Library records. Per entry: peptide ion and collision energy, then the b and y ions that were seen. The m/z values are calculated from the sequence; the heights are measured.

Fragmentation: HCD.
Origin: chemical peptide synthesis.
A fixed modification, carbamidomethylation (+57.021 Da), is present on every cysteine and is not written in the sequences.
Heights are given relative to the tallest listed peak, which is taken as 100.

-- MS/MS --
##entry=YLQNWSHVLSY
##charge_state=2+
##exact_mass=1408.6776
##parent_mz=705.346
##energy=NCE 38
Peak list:
182.081	100.0 y1;
269.113	60.5 y2;
277.155	26.9 b2;
405.213	10.2 b3;
465.217	5.8 b7²⁺;
519.256	5.6 b4;
705.336	12.7 b5;
705.357	12.7 y6;
929.426	9.6 b7;
1028.495	8.9 b8

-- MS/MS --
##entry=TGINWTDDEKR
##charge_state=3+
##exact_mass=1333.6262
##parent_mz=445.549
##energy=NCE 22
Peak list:
152.111	0.9 y2²⁺;
159.076	17.1 b2;
175.119	1.7 y1;
216.632	5.6 y3²⁺;
272.160	7.6 b3;
274.145	4.5 y4²⁺;
303.214	3.8 y2;
331.659	2.3 y5²⁺;
382.183	10.6 y6²⁺;
386.203	3.5 b4;
432.257	2.2 y3;
475.222	25.8 y7²⁺;
532.244	100.0 y8²⁺;
547.283	6.9 y4;
572.283	1.6 b5;
580.765	2.3 b10²⁺;
588.786	53.6 y9²⁺;
617.297	68.4 y10²⁺;
662.310	9.8 y5;
763.358	14.0 y6;
788.357	0.6 b7;
903.384	0.8 b8;
949.437	3.9 y7;
1063.480	1.3 y8

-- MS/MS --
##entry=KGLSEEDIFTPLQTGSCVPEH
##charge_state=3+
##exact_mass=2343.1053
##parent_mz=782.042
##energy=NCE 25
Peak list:
156.077	24.5 y1;
285.119	3.3 y2;
299.208	1.2 b3;
364.655	1.1 y6²⁺;
382.172	100.0 y3;
386.240	1.6 b4;
436.722	1.1 b8²⁺;
443.690	4.0 y8²⁺;
481.241	9.7 y4;
507.719	6.2 y9²⁺;
510.256	2.2 b9²⁺;
515.282	2.4 b5;
560.780	18.2 b10²⁺;
609.306	4.9 b11²⁺;
612.788	64.6 y11²⁺;
641.271	9.4 y5;
644.325	4.3 b6;
663.311	11.5 y12²⁺;
665.848	5.1 b12²⁺;
728.303	15.3 y6;
729.877	2.8 b13²⁺;
759.352	14.1 b7;
780.401	8.0 b14²⁺;
785.325	48.8 y7;
872.436	42.2 b8;
886.372	59.1 y8;
1014.431	18.6 y9;
1019.504	44.5 b9;
1120.552	100.0 b10;
1127.515	7.7 y10;
1224.568	24.4 y11;
1325.615	2.5 y12;
1330.689	15.2 b12;
1458.747	3.8 b13

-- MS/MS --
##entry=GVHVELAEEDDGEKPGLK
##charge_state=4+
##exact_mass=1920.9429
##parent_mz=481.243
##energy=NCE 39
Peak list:
147.113	26.7 y1;
157.097	2.9 b2;
159.113	1.5 y3²⁺;
207.639	1.9 y4²⁺;
260.197	8.9 y2;
261.637	1.6 b5²⁺;
271.687	1.3 y5²⁺;
294.156	63.6 b3;
317.218	12.5 y3;
318.179	1.1 b6²⁺;
320.166	4.2 y9³⁺;
336.208	3.4 y6²⁺;
364.719	17.2 y7²⁺;
393.224	29.4 b4;
414.271	100.0 y4;
422.232	15.9 y8²⁺;
479.746	13.6 y9²⁺;
522.267	69.7 b5;
542.366	24.6 y5;
544.267	7.8 y10²⁺;
608.788	3.5 y11²⁺;
635.351	28.9 b6;
644.307	2.1 y12²⁺;
671.409	6.3 y6;
706.388	8.8 b7;
728.430	24.2 y7;
835.431	1.6 b8;
843.457	13.8 y8;
958.484	14.6 y9;
1087.527	4.7 y10

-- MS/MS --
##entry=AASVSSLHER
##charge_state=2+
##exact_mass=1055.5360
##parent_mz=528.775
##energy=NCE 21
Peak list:
143.081	13.4 b2;
175.119	6.0 y1;
230.114	15.1 b3;
304.162	9.0 y2;
329.182	8.8 b4;
364.688	7.3 y6²⁺;
414.222	13.9 y7²⁺;
416.214	5.4 b5;
441.220	15.8 y3;
457.738	100.0 y8²⁺;
493.257	17.3 y9²⁺;
503.246	1.2 b6;
554.305	9.8 y4;
616.330	1.2 b7;
641.337	21.3 y5;
728.369	70.4 y6;
753.389	5.7 b8;
827.437	11.4 y7;
882.432	4.0 b9;
914.469	20.3 y8;
985.506	0.6 y9

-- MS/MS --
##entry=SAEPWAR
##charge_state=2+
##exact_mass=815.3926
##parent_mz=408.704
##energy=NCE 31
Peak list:
159.076	40.0 b2;
175.119	12.7 y1;
246.156	15.2 y2;
265.148	25.3 y4²⁺;
288.119	4.8 b3;
432.235	14.3 y3;
529.288	100.0 y4;
658.331	22.5 y5;
729.368	2.0 y6